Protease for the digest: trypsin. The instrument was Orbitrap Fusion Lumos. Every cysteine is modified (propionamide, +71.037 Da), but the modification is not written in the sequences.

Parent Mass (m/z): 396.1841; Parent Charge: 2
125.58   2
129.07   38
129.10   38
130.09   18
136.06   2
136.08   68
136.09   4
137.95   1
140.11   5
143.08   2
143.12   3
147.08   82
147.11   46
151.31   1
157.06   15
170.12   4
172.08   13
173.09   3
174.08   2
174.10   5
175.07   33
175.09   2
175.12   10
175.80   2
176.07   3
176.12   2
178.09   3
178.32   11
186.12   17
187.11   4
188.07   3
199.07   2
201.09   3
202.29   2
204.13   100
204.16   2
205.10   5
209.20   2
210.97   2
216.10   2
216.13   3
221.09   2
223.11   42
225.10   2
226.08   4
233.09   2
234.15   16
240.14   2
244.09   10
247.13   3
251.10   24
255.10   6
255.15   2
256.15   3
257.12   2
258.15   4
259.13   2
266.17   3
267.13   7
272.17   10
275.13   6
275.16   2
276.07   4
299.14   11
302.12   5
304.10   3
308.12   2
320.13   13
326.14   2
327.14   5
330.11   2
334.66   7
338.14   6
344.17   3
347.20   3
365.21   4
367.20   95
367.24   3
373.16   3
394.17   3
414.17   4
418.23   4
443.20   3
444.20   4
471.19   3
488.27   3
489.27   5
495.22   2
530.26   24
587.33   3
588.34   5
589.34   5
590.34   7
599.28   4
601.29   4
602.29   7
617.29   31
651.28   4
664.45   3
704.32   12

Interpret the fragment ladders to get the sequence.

The precursor is at m/z 396.1841, its charge is 2+, and its neutral mass is 790.354 Da.

y ladder, read from the C-terminal end, beginning with water plus a proton (19.018):
y1 147.11: +128.09 = K
y2 204.13: +57.02 = G
y3 367.20: +163.07 = Y
y4 530.26: +163.06 = Y
y5 617.29: +87.03 = S
y6 704.32: +87.03 = S
The last y ion falls 87.04 short of MH+, which corresponds to S

For the matched peptide, SSSYYGK, the calculated mass is 790.350 Da.

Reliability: 0.99
Labelled peaks: y(1)-H2O (129.10), y(1)-NH3 (130.09), immonium Y (136.08), a(2) (147.08), y(1) (147.11), b(2)-H2O (157.06), b(2) (175.07), y(2)-H2O (186.12), y(2)-NH3 (187.11), y(2) (204.13), YG internal (221.09), SY-CO internal (223.11), SY-H2O internal (233.09), b(3)-H2O (244.09), SY internal (251.10), YY-CO internal (299.14), SSY-H2O internal (320.13), YY internal (327.14), SSY internal (338.14), y(3) (367.20), SYY internal (414.17), SYYG internal (471.19), y(4) (530.26), y(5)-H2O (599.28), y(5) (617.29), y(6) (704.32)